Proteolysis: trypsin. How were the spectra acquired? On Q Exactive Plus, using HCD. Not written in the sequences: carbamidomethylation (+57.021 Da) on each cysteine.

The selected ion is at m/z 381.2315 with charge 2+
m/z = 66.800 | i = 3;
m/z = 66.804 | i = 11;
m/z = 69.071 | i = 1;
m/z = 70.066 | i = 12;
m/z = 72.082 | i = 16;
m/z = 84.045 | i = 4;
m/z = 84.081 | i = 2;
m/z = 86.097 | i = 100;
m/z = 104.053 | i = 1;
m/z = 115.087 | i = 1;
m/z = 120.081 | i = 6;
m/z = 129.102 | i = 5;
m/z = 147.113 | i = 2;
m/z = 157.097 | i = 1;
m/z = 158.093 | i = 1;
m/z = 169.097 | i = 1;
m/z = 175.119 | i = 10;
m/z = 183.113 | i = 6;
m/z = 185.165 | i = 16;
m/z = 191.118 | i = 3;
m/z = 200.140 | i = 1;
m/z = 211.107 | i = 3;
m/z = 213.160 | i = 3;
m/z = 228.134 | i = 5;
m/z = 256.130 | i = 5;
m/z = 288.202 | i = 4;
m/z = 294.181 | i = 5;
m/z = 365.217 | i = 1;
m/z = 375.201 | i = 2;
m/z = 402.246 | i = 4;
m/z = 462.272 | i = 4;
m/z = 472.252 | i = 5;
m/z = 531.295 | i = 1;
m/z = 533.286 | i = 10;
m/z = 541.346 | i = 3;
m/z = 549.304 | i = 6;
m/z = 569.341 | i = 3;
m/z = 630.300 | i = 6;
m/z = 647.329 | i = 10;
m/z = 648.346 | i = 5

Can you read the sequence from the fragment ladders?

Charge 2+ and m/z 381.2315 put the neutral mass of the precursor at 760.448 Da.

Stepping through the y ions from the C-terminus, beginning from water plus a proton (19.018):
y1 147.113: +128.095 = K
y2 294.181: +147.068 = F
y3 365.217: +71.036 = A
y4 462.272: +97.055 = P
y5 549.304: +87.032 = S
Whole peptide (MH+) minus the last y ion: 212.15 = possibly L/I + V (order not shown)

Combined: [gap 212.15]SPAFK. These steps give only the mass of each gap.

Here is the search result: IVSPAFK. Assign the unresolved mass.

Gap 212.15 -> IV (212.152)
Peptide mass: 760.448 Da (calculated).

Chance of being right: 99%
Explained peaks:
P immonium: 70.07
V immonium: 72.08
K-NH3 immonium: 84.08
L/I immonium: 86.10
F immonium: 120.08
y1-H2O+: 129.10
y1+: 147.11
int PA: 169.10
a2+: 185.17
b2+: 213.16
int SPA: 256.13
y2+: 294.18
y3+: 365.22
y4+: 462.27
y5-H2O+: 531.30
y5+: 549.30